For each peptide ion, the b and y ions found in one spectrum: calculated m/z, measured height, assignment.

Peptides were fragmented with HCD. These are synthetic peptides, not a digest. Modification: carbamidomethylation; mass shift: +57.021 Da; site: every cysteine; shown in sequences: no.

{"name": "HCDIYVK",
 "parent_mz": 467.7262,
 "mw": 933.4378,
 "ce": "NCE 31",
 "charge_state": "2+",
 "mz": [147.113,246.181,298.097,413.124,522.329,526.208,637.356,689.271,788.340,797.386],
 "y": [1.00,0.25,0.32,0.18,0.10,0.76,0.12,0.86,0.28,0.40],
 "assignment": ["y1","y2","b2","b3","y4","b4","y5","b5","b6","y6"]}

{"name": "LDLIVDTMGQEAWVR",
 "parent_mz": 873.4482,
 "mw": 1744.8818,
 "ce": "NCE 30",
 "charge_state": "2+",
 "mz": [175.119,229.118,274.187,342.202,455.286,460.267,531.304,554.355,660.346,788.405,845.426,976.467,1077.515,1192.542,1291.610,1404.694],
 "y": [0.48,0.22,0.09,1.00,0.22,0.11,0.11,0.07,0.08,0.05,0.59,0.29,0.33,0.85,0.85,0.11],
 "assignment": ["y1","b2","y2","b3","b4","y3","y4","b5","y5","y6","y7","y8","y9","y10","y11","y12"]}

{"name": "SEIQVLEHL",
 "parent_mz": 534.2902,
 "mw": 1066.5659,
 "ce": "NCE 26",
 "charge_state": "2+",
 "mz": [132.102,217.082,256.147,269.161,330.166,369.711,398.203,426.253,458.225,468.743,490.774,511.287,557.293,610.356,670.377,738.414,799.420,851.499,936.479,980.541],
 "y": [0.01,1.00,0.01,0.22,0.22,0.05,0.17,0.45,0.13,0.03,0.01,0.49,0.09,0.73,0.02,0.70,0.01,0.62,0.01,0.01],
 "assignment": ["y1","b2","y4++","y2","b3","y6++","y3","y7++","b4","b8++","y8++","y4","b5","y5","b6","y6","b7","y7","b8","y8"]}

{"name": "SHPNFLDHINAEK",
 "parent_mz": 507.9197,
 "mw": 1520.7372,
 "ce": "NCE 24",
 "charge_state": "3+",
 "mz": [147.113,225.098,276.155,287.663,292.135,322.151,347.193,348.677,356.193,406.190,413.706,436.194,461.235,470.248,474.720,531.262,543.783,574.320,583.262,588.283,600.804,623.802,649.330,688.323,696.346,711.378,717.860,811.373,826.405,939.489,948.432,1061.516,1086.558,1200.601],
 "y": [0.03,0.46,0.01,0.01,0.01,0.01,0.01,0.01,0.03,0.01,0.01,0.01,0.03,0.01,0.03,0.01,0.01,0.03,0.02,0.02,0.03,0.02,1.00,0.05,0.01,0.02,0.01,0.02,0.03,0.01,0.01,0.01,0.01,0.01],
 "assignment": ["y1","b2","y2","y5++","b5++","b3","y3","b6++","y6++","b7++","y7++","b4","y4","y8++","b8++","b9++","y9++","y5","b5","b10++","y10++","b11++","y11++","b12++","b6","y6","y12++","b7","y7","y8","b8","b9","y9","y10"]}

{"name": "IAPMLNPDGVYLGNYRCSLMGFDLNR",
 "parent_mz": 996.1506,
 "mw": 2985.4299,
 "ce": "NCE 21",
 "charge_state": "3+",
 "mz": [175.119,185.128,282.181,402.246,413.222,526.306,640.349,721.363,737.401,823.382,851.893,852.403,908.435,909.450,967.966,989.967,1008.518,1039.501,1068.012,1068.024,1125.525,1174.052,1231.073,1287.615,1353.135,1401.662],
 "y": [0.01,0.16,0.07,0.04,0.15,0.26,0.30,0.01,0.01,0.01,0.06,0.06,0.03,0.02,0.02,0.11,0.02,0.02,0.13,0.13,0.04,1.00,0.52,0.19,0.05,0.22],
 "assignment": ["y1","b2","b3","y3","b4","b5","b6","y6","b7","y13++","y14++","y7","y15++","b9","b17++","y16++","b10","y17++","y18++","b19++","y19++","y20++","y21++","y22++","y23++","y24++"]}

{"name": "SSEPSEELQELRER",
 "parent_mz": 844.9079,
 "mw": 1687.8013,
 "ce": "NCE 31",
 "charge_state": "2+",
 "mz": [175.119,304.162,472.270,536.791,573.347,693.355,757.876,801.392,1514.697],
 "y": [0.25,0.03,0.12,0.13,0.08,1.00,0.07,0.03,0.02],
 "assignment": ["y1","y2","y7++","y8++","y4","y11++","y12++","y13++","b13"]}